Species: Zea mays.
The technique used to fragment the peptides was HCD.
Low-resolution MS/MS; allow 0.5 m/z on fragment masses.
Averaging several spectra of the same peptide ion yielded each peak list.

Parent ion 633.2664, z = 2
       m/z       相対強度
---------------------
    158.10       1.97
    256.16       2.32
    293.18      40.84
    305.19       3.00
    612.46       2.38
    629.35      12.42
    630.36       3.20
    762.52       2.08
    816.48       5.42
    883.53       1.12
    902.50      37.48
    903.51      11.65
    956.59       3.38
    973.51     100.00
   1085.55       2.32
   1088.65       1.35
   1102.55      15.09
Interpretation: YEASDAC(+57.02)FFR
Posterior probability: 90%
Chemical formula: C56H76N14O18S
Monoisotopic mass: 1264.5183 Da
Bonds covered: 4 of 9
Assigned peaks: {"y8": 973.51, "b2": 293.18, "y7": 902.50, "y9": 1102.55, "y4": 629.35, "y7+i": 903.51, "y8-NH3": 956.59, "y4+i": 630.36, "y2-NH3": 305.19, "y4-NH3": 612.46, "y9-NH3": 1085.55, "y1-NH3": 158.10}